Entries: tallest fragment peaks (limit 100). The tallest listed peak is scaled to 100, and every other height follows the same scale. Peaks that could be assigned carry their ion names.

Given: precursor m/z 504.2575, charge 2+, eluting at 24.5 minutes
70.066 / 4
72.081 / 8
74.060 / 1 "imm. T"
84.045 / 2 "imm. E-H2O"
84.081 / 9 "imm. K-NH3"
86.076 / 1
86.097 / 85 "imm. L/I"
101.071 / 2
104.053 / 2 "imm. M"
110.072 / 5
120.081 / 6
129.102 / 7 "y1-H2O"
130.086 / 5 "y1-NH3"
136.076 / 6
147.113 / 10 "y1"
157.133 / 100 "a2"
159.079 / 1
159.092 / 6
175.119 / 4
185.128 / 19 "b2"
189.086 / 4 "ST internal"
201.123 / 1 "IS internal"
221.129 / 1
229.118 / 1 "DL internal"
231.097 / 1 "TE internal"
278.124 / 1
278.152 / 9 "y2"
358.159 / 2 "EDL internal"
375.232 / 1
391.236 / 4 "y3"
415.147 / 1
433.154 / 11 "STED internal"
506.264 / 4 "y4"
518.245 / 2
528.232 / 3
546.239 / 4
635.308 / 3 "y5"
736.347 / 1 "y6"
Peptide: AISTEDLMK
How sure: very high, 99%
Molecular formula: C42H74N10O16S
Precursor error: -0.0 ppm
Explained intensity: 83%
Bond coverage: 7 of 8
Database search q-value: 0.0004
Order taken from the database: A1-I2

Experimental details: Proteolysis was carried out with trypsin. Spectrometer: Q Exactive.